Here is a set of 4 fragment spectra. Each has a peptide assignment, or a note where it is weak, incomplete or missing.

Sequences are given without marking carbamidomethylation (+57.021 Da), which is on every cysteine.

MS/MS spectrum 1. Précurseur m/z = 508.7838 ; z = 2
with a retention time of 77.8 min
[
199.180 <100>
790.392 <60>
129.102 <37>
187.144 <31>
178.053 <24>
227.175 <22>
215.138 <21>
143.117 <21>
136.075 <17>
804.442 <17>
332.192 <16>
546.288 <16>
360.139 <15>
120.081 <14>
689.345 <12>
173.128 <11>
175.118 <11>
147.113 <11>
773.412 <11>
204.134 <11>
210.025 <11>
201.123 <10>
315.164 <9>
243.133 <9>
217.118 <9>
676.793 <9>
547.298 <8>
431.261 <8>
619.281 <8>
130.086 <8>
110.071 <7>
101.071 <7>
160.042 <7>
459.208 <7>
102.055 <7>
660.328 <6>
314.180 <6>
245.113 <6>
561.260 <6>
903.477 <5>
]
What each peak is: 147.113 -> y1, 204.134 -> y2, 332.192 -> y3, 431.261 -> y4, 546.288 -> y5, 689.345 -> y6, 790.392 -> y7, 903.477 -> y8, 227.175 -> b2, 129.102 -> y1-H2O, 130.086 -> y1-NH3, 314.180 -> y3-H2O, 315.164 -> y3-NH3, 199.180 -> a2, 187.144 -> internal-IT-CO, 215.138 -> internal-IT, 217.118 -> internal-TE[Methyl]-CO, 245.113 -> internal-TE[Methyl], 360.139 -> internal-TE[Methyl]D, 459.208 -> internal-TE[Methyl]DV, 101.071 -> Imm-Q
Shortlist:
* LITE[Methyl]DVQGK (good, 90%)
Order not shown by the fragments: none

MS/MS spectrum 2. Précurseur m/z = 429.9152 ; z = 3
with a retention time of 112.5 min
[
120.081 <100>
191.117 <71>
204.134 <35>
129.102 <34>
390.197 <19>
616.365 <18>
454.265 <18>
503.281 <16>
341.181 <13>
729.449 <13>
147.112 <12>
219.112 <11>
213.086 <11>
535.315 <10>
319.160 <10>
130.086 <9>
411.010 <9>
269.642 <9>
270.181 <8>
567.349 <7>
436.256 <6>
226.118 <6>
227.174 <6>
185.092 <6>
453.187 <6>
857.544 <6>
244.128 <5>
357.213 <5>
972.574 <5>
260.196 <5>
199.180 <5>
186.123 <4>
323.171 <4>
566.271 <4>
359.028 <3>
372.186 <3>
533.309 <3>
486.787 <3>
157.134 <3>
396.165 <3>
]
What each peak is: 147.112 -> y1, 260.196 -> y2, 204.134 -> y3++, 567.349 -> b5, 129.102 -> y1-H2O, 130.086 -> y1-NH3, 120.081 -> Imm-F
Shortlist:
* KLLDPEPSFLK via the M+1 peak (speculative, 35%)

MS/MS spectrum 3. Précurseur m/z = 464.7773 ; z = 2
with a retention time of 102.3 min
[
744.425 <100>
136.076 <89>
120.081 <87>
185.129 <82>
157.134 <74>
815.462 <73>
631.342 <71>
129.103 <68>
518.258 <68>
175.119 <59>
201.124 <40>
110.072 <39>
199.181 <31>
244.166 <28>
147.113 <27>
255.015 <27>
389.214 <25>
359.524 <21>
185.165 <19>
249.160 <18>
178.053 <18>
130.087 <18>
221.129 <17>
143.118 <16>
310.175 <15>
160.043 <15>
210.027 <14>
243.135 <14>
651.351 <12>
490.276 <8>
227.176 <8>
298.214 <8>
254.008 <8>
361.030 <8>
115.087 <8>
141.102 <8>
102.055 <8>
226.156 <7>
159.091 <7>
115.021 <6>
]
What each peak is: 175.119 -> y1, 389.214 -> y3, 518.258 -> y4, 631.342 -> y5, 744.425 -> y6, 815.462 -> y7, 185.129 -> b2, 298.214 -> b3, 157.134 -> a2, 199.181 -> internal-LL-CO, 227.176 -> internal-LL, 243.135 -> internal-LE, 102.055 -> Imm-E
Shortlist:
* LALLEE[Methyl]AR (tentative, 45%)
* IALLEE[Methyl]AR (tentative, 45%)

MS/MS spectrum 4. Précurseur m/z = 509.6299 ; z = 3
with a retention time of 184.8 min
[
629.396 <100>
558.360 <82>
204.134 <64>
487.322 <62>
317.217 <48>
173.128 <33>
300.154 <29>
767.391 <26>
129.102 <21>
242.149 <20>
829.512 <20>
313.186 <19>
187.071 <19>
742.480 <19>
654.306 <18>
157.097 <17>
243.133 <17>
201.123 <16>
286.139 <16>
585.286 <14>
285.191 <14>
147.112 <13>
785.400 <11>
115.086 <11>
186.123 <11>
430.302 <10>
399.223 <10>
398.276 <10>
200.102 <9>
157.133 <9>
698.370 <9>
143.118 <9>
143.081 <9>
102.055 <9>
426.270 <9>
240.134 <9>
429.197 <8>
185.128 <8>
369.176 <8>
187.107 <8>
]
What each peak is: 558.360 -> y5, 629.396 -> y6, 742.480 -> y7, 829.512 -> y8, 698.370 -> b6, 785.400 -> b7, 242.149 -> y2-H2O, 243.133 -> y2-NH3, 767.391 -> b7-H2O, 102.055 -> a1
Shortlist:
* EDQILVSLAGLKQI (good, 90%)
Order not shown by the fragments: E1-V6, G10-I14

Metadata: The study covers Homo sapiens and Mus musculus. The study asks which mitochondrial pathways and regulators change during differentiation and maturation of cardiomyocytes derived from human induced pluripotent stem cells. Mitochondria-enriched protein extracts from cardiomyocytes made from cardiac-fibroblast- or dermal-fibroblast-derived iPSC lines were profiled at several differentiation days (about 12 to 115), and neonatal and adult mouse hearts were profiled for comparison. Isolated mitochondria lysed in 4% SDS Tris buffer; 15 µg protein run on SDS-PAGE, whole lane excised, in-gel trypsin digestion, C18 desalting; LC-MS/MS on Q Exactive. The proteins underwent trypsin digestion. Acquired on Q Exactive.